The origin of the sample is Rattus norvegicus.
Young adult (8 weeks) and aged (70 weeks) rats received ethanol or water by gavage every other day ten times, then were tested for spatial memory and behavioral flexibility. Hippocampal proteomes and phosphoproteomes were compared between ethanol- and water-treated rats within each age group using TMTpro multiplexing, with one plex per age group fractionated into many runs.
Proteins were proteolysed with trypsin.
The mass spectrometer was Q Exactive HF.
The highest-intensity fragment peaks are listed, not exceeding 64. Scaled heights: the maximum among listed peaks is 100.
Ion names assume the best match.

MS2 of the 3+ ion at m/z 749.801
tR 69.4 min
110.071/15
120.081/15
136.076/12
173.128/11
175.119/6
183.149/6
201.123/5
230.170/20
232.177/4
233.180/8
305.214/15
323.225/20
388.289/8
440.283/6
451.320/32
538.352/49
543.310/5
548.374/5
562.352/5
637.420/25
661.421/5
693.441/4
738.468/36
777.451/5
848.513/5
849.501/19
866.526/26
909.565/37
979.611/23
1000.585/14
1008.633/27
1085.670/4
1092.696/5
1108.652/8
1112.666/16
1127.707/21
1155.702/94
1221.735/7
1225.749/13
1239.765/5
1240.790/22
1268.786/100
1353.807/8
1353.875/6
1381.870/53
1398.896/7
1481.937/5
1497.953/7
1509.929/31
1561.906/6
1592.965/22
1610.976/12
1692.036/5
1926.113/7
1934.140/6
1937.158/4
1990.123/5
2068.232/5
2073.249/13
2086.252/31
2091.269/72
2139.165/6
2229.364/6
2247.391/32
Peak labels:
m/z 120.08: imm(F)
m/z 173.13: int TV-CO
m/z 201.12: int TV
m/z 305.21: cleaved tag
m/z 451.32: y1+
m/z 538.35: y2+
m/z 637.42: y3+
m/z 738.47: y4+
m/z 848.51: y5-H2O+
m/z 849.50: y5-NH3+
m/z 866.53: y5+
m/z 909.57: b3+
m/z 979.61: y6+
m/z 1008.63: b4+
m/z 1092.70: y7+
m/z 1127.71: a5+
m/z 1155.70: b5+
m/z 1239.77: y8+
m/z 1240.79: a6+
m/z 1268.79: b6+
m/z 1353.88: a7+
m/z 1381.87: b7+
m/z 1481.94: a8+
m/z 1509.93: b8+
m/z 1592.97: b9-H2O+
m/z 1610.98: b9+
m/z 1692.04: b10-H2O+
m/z 2247.39: p+
Likeliest peptide: (tmtpro)-GK(tmtpro)DVFIIQTVSK(tmtpro)
Conf.: firm, 99%
Elemental formula: C85[13C]21H178N18[15N]6O27
Matched intensity: 66%
Bonds covered: 9 of 11
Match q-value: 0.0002
From protein: Phosphoribosyl pyrophosphate synthase-associated protein 2 (Prpsap2, O08618)
Precursor neutral mass: 2246.381 Da
Order not fixed by the main ion series: G1-D3